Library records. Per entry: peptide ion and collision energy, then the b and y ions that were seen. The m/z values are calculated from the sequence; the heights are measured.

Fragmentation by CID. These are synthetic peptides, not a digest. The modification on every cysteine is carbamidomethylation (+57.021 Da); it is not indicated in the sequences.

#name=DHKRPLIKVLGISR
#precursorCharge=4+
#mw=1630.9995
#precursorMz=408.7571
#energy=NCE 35
#MZ,Int.,assignment
175.12,3.8,y1
253.09,19.2,b2
262.15,15.4,y2
273.17,11.5,y5++
322.71,3.8,y6++
363.23,7.7,b9+++
365.91,11.5,y10+++
375.24,23.1,y3
381.19,7.7,b3
417.95,11.5,y11+++
430.76,3.8,b7++
432.26,100.0,y4
460.65,84.6,y12+++
486.64,7.7,b13+++
494.81,11.5,b8++
544.34,15.4,b9++
545.34,26.9,y5
548.37,26.9,y10++
644.41,3.8,y6

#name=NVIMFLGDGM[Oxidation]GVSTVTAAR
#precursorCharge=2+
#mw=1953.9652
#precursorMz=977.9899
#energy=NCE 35
#MZ,Int.,assignment
317.19,8.0,y3
327.20,5.3,b3
418.24,40.0,y4
431.24,1.3,y9++
458.24,10.7,b4
504.76,2.7,y10++
517.31,13.3,y5
533.27,2.7,y11++
590.78,4.0,y12++
605.31,21.3,b5
618.36,26.7,y6
619.30,12.0,y13++
675.84,6.7,y14++
705.39,100.0,y7
718.40,29.3,b6
749.37,10.7,y15++
775.42,8.0,b7
804.46,10.7,y8
814.89,12.0,y16++
861.48,41.3,y9
871.43,32.0,y17++
890.44,18.7,b8
920.97,10.7,y18++
947.47,62.6,b9
1008.51,9.3,y10
1065.54,33.3,y11
1094.50,14.7,b10
1151.52,8.0,b11
1180.56,21.3,y12
1237.58,86.7,y13
1250.59,46.7,b12
1337.62,9.3,b13
1350.67,22.7,y14
1438.67,5.3,b14
1497.74,16.0,y15
1537.74,17.3,b15
1628.78,8.0,y16
1638.79,4.0,b16
1709.82,6.7,b17
1780.86,6.7,b18

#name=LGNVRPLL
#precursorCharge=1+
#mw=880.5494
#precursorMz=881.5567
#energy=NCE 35
#MZ,Int.,assignment
285.16,7.0,b3
342.24,6.0,y3
384.22,10.0,b4
498.34,6.0,y4
540.33,100.0,b5
597.41,7.0,y5
637.38,2.0,b6
711.45,4.0,y6
750.46,29.0,b7
768.47,83.0,y7

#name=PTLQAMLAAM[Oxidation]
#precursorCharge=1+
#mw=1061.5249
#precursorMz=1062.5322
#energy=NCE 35
#MZ,Int.,assignment
421.21,2.0,y4
440.25,16.0,b4
511.29,8.0,b5
552.25,5.0,y5
623.29,6.0,y6
642.33,21.0,b6
751.35,8.0,y7
755.41,45.0,b7
826.45,85.0,b8
864.43,5.0,y8
897.49,100.0,b9

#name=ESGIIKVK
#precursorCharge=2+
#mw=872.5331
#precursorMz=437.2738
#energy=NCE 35
#MZ,Int.,assignment
372.75,66.7,y7++
374.28,66.7,y3
487.36,100.0,y4
657.47,33.3,y6
727.43,33.3,b7

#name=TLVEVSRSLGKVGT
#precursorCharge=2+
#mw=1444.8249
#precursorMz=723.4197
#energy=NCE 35
#MZ,Int.,assignment
215.14,3.0,b2
314.21,4.0,b3
404.25,2.0,y4
443.25,7.0,b4
461.27,8.0,y5
502.30,6.0,y10++
542.32,6.0,b5
566.82,8.0,y11++
574.36,4.0,y6
585.85,11.0,b11++
616.35,22.0,y12++
629.35,17.0,b6
635.38,100.0,b12++
661.39,7.0,y7
663.89,54.0,b13++
672.90,10.0,y13++
785.45,14.0,b7
817.49,6.0,y8
872.48,6.0,b8
904.52,14.0,y9
985.57,35.0,b9
1003.59,9.0,y10
1042.59,20.0,b10
1132.63,10.0,y11
1170.68,13.0,b11
1231.70,5.0,y12

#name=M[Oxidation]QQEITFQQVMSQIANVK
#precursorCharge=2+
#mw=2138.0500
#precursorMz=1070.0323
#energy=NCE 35
#MZ,Int.,assignment
360.22,13.0,y3
404.16,9.0,b3
431.26,28.0,y4
533.20,21.0,b4
544.35,21.0,y5
646.29,29.0,b5
672.40,13.0,y6
696.87,2.0,y12++
747.33,12.0,b6
759.44,59.0,y7
868.46,2.0,y15++
890.48,71.0,y8
894.40,19.0,b7
932.49,10.0,y16++
989.54,47.0,y9
1022.46,19.0,b8
1117.60,48.0,y10
1150.52,16.0,b9
1245.66,65.0,y11
1249.59,35.0,b10
1380.63,25.0,b11
1392.73,52.0,y12
1467.66,8.0,b12
1493.78,100.0,y13
1595.72,10.0,b13
1606.86,23.0,y14
1708.80,19.0,b14
1735.90,14.0,y15
1779.84,12.0,b15
1863.96,5.0,y16
1893.88,6.0,b16
1992.95,3.0,b17

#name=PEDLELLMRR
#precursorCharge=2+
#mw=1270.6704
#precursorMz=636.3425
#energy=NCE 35
#MZ,Int.,assignment
227.10,6.0,b2
331.22,3.0,y2
342.13,17.0,b3
344.72,6.0,y5++
409.24,5.0,y6++
455.21,7.0,b4
462.26,6.0,y3
465.78,100.0,y7++
523.29,84.0,y8++
549.29,4.0,b9++
575.34,6.0,y4
584.26,16.0,b5
587.82,9.0,y9++
688.43,16.0,y5
697.34,7.0,b6
810.42,4.0,b7
817.47,3.0,y6
930.56,2.0,y7
941.46,2.0,b8
1045.58,5.0,y8
1097.57,26.0,b9
1174.62,1.0,y9

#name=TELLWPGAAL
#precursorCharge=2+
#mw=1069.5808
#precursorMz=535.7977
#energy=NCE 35
#MZ,Int.,assignment
203.14,12.0,y2
231.10,2.0,b2
344.18,5.0,b3
428.25,100.0,y5
457.27,25.0,b4
614.33,24.0,y6
643.34,84.0,b5
727.41,2.0,y7
868.46,27.0,b8
939.49,11.0,b9

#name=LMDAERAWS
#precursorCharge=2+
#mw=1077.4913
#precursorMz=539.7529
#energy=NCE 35
#MZ,Int.,assignment
245.13,14.0,b2
292.13,4.0,y2
358.67,3.0,b6++
360.16,5.0,b3
363.17,1.0,y3
431.20,8.0,b4
483.21,6.0,y8++
487.23,100.0,b8++
519.27,5.0,y4
560.24,2.0,b5
648.31,6.0,y5
716.34,5.0,b6
719.35,5.0,y6
787.38,13.0,b7
834.37,37.0,y7
965.41,2.0,y8
973.46,5.0,b8

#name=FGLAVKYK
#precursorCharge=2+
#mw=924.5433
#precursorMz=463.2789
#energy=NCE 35
#MZ,Int.,assignment
147.11,3.0,y1
205.10,28.0,b2
304.69,2.0,y5++
310.18,18.0,y2
318.18,30.0,b3
361.23,57.0,y6++
389.22,40.0,b4
390.23,10.0,b7++
438.27,24.0,y3
488.29,11.0,b5
537.34,59.0,y4
608.38,100.0,y5
616.38,4.0,b6
721.46,35.0,y6
778.48,30.0,y7
779.45,26.0,b7

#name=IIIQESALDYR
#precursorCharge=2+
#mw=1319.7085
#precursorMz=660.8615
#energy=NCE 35
#MZ,Int.,assignment
227.18,24.0,b2
338.18,47.0,y2
340.26,10.0,b3
453.21,37.0,y3
468.32,9.0,b4
491.24,7.0,y8++
547.78,100.0,y9++
566.29,29.0,y4
597.36,23.0,b5
604.32,3.0,y10++
637.33,25.0,y5
684.39,6.0,b6
724.36,60.0,y6
755.43,16.0,b7
853.41,70.0,y7
868.51,19.0,b8
981.46,61.0,y8
983.54,24.0,b9
1094.55,69.0,y9
1146.60,3.0,b10
1207.63,2.0,y10

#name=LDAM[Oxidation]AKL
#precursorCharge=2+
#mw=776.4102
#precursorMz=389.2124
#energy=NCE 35
#MZ,Int.,assignment
132.10,13.0,y1
229.12,44.0,b2
239.64,2.0,y4++
260.20,5.0,y2
275.16,6.0,y5++
300.16,6.0,b3
323.67,24.0,b6++
331.23,11.0,y3
332.67,13.0,y6++
447.19,7.0,b4
478.27,9.0,y4
518.23,34.0,b5
549.31,100.0,y5
646.32,22.0,b6
664.33,36.0,y6